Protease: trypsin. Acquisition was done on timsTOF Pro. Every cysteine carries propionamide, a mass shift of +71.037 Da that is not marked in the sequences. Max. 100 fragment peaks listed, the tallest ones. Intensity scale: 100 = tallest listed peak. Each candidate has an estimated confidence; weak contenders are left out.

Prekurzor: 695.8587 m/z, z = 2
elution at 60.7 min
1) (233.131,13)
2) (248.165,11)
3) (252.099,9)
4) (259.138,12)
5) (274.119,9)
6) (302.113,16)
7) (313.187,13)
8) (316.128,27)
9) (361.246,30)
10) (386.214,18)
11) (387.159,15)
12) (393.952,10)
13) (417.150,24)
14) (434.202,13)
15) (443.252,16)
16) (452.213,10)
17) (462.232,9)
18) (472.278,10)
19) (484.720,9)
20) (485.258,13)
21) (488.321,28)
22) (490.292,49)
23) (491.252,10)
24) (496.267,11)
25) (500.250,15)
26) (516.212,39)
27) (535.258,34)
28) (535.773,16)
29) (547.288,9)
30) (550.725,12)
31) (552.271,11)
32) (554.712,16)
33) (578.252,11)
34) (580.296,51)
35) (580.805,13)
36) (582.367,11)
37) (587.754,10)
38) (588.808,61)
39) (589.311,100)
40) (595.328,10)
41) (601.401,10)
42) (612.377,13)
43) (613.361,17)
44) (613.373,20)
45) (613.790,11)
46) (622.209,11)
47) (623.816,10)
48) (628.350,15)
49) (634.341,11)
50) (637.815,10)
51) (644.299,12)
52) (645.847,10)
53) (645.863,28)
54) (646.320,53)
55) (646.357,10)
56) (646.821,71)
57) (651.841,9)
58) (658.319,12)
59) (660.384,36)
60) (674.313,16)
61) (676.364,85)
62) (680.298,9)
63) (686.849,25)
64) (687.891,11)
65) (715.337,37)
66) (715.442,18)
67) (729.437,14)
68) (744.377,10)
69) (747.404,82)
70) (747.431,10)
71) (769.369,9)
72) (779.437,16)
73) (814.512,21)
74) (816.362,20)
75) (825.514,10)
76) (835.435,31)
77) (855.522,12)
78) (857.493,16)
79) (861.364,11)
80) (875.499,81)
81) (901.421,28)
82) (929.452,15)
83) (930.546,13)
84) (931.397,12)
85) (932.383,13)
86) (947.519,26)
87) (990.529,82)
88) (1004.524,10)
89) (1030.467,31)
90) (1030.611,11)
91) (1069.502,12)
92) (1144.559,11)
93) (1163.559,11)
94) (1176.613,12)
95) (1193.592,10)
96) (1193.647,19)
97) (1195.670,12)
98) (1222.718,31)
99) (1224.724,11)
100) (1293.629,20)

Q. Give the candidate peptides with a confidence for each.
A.
  VDWDKAWEITK 0.99

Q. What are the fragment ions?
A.
248.17 → y2
361.25 → y3
472.28 → y4-H2O
490.29 → y4
500.25 → internal-AWEI
516.21 → b4
580.30 → y9-NH3(2+)
588.81 → y9(2+)
613.79 → b10-H2O(2+)
637.82 → y10-NH3(2+)
644.30 → b5
646.32 → y10(2+)
646.82 → y10(2+) iso1
676.36 → y5
686.85 → p-H2O(2+)
715.34 → b6
747.40 → y6
857.49 → y7-H2O
875.50 → y7
901.42 → b7
990.53 → y8
1030.47 → b8
1176.61 → y9
Probable second peptide in the scan: TPYTDVNIVTIR (2+, m/z 696.38): y4 488.32, b5 578.25, y5 601.40, y7 814.51